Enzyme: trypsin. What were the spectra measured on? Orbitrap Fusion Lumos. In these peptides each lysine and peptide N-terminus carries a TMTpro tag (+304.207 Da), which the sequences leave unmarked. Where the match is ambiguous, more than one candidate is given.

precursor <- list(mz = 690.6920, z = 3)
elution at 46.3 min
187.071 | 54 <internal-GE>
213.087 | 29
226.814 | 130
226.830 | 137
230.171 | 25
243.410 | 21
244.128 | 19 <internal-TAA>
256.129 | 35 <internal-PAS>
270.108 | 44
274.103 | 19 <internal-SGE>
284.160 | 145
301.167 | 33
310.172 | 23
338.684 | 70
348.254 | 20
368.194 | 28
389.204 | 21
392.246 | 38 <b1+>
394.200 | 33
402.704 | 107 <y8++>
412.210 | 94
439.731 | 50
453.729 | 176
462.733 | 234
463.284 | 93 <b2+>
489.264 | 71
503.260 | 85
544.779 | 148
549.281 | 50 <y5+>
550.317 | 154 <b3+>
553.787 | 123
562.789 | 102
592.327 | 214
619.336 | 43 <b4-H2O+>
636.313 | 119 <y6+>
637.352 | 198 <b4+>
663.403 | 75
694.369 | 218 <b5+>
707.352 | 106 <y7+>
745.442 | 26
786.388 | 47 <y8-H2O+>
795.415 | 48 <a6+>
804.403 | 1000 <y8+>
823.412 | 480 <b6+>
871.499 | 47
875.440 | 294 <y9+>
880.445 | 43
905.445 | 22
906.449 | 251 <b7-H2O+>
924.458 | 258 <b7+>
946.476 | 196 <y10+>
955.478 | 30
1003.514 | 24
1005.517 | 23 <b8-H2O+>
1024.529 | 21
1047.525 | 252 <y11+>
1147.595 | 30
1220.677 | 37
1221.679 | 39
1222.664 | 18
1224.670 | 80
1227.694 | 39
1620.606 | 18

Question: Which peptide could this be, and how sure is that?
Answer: SASSGETVTAAPASGMVSR (fairly high)

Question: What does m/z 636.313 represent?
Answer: Assignment for m/z 636.313: y6+, i.e. the last 6 residues (SGMVSR), charge 1+.

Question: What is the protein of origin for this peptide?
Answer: Hemolysin-type calcium binding protein / bacteriocin (frpC, Q6ML14), residues 37 to 55.

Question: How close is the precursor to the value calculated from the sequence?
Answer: m/z (calc) = 690.6867; error = +7.6 ppm.

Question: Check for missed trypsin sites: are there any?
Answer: Missed cleavages: none.